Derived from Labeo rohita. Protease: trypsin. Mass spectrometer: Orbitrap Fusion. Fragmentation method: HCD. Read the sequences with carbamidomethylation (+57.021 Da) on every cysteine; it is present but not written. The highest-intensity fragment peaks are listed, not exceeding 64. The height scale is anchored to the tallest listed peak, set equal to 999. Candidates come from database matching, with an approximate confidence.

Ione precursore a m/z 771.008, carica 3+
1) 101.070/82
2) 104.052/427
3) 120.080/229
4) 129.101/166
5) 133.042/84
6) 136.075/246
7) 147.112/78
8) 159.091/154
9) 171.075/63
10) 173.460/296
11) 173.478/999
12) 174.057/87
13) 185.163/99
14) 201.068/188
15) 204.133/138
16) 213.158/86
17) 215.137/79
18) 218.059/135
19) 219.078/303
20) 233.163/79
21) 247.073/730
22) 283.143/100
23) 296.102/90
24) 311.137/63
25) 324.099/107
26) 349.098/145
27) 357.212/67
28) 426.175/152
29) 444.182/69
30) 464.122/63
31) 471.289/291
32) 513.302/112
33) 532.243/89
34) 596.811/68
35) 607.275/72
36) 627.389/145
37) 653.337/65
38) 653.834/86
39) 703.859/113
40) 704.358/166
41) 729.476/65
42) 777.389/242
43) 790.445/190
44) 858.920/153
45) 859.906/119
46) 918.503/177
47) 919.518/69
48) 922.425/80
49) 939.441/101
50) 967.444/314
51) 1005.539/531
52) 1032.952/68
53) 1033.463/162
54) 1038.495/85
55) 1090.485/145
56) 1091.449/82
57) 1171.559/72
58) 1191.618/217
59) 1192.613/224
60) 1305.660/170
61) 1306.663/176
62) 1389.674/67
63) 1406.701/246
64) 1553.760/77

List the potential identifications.
MDMGCYFTNWSQYRPGIGK
Estimated probability: 99%

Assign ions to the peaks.
- immonium Q, 101.070
- immonium M, 104.052
- immonium F, 120.080
- y1-H2O, 129.101
- immonium C(cam), 133.042
- immonium Y, 136.075
- y1, 147.112
- immonium W, 159.091
- y2, 204.133
- int. GC, 218.059
- a2, 219.078
- b2, 247.073
- int. YF-CO, 283.143
- int. CY-CO, 296.102
- int. YF, 311.137
- int. CY, 324.099
- int. MGC, 349.098
- y4-NH3, 357.212
- int. DMGC, 464.122
- y5, 471.289
- y6, 627.389
- y11²⁺, 653.337
- y11²⁺ 13C, 653.834
- y12²⁺, 703.859
- y12²⁺ 13C, 704.358
- y13²⁺, 777.389
- y7, 790.445
- y14²⁺, 858.920
- y8, 918.503
- y16²⁺, 967.444
- y9, 1005.539
- y17²⁺, 1032.952
- y17²⁺ 13C, 1033.463
- y18²⁺, 1090.485
- y10, 1191.618
- y10 13C, 1192.613
- y11, 1305.660
- y11 13C, 1306.663
- y12-NH3, 1389.674
- y12, 1406.701
- y13, 1553.760

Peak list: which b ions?
b2.

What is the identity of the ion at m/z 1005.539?
That peak, m/z 1005.539, is y9: the last 9 residues (SQYRPGIGK), charge 1+.

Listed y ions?
y1, y2, y5, y6, y7, y8, y9, y10, y11, y12, y13, y14, y16, y17 and y18.

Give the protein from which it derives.
chitinase (ROHU_025725, A0A498MIC9), residues 30 to 48 (shared; other genes: 3).